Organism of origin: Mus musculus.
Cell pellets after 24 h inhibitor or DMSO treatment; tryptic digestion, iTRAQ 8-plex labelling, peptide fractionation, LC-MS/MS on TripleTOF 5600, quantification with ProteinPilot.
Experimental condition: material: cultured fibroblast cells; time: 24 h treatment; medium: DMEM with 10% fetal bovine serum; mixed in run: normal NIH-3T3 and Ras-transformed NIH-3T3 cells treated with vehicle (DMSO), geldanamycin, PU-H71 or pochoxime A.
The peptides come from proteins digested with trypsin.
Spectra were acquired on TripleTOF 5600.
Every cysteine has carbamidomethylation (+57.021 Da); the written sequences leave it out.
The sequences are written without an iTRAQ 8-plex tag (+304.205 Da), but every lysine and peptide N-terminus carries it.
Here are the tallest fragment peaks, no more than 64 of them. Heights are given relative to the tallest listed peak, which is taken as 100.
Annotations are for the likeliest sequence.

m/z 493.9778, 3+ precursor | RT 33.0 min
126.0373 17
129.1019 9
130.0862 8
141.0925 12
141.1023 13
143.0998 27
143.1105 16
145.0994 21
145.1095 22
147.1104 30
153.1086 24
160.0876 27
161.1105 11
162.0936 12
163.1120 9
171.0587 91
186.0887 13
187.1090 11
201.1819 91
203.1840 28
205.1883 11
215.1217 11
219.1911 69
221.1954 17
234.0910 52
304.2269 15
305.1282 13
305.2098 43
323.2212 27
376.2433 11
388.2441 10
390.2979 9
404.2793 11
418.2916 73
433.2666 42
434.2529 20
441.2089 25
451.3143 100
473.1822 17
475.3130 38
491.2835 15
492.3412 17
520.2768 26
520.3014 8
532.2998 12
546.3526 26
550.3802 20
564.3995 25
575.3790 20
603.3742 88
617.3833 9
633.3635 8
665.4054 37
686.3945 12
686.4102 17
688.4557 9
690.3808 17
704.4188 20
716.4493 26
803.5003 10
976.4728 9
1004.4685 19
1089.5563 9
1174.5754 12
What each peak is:
mz,ion
451.3143,y1
550.3802,y2
665.4054,y3
418.2916,b1
475.3130,b2
603.3742,b3
716.4493,b4
390.2979,a1
575.3790,a3
688.4557,a4
305.2098,cleaved tag
Candidate sequences:
#1 IGQLVDVK (prob. 0.99)
Modified residues: only the fixed ones
Formula: C53[13C]14H118N16[15N]2O18
Intensity explained: 29%
Bond coverage: 7 of 7
Protein match: Protein RRP5 homolog (Pdcd11, Q6NS46)
Protein positions: 635-642
Organism: Mus musculus